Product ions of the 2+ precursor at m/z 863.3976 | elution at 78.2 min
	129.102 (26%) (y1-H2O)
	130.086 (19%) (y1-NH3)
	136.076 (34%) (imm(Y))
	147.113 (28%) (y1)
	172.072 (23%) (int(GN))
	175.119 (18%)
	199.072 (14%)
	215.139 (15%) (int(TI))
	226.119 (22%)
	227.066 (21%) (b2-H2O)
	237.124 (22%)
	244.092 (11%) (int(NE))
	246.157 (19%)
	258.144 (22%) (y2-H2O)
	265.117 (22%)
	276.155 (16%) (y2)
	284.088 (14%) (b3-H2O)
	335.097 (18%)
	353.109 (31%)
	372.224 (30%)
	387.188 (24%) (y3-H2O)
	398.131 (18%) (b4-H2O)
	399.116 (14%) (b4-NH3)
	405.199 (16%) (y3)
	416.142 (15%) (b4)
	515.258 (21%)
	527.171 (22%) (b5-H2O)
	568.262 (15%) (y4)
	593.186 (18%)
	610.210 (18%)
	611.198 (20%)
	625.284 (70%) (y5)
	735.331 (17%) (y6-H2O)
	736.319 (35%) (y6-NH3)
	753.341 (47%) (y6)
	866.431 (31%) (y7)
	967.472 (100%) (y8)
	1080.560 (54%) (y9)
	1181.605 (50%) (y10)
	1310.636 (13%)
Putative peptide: EDGNETITIQGYEEK, probability 99%
Mods: none
Molecular formula: C72H112N18O31
Calculated mass: 1724.7741 Da
Matched intensity: 73%
Bond coverage: 11 of 14
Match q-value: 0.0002
From protein: K Homology domain-containing protein (vgln-1, Q17832)
Organism: Caenorhabditis elegans

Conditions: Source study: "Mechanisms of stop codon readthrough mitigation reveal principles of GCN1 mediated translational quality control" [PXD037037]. Species in the dataset: Caenorhabditis elegans and Homo sapiens. Proteolysis was carried out with trypsin. Acquisition details: instrument Q Exactive HF, fragmentation HCD.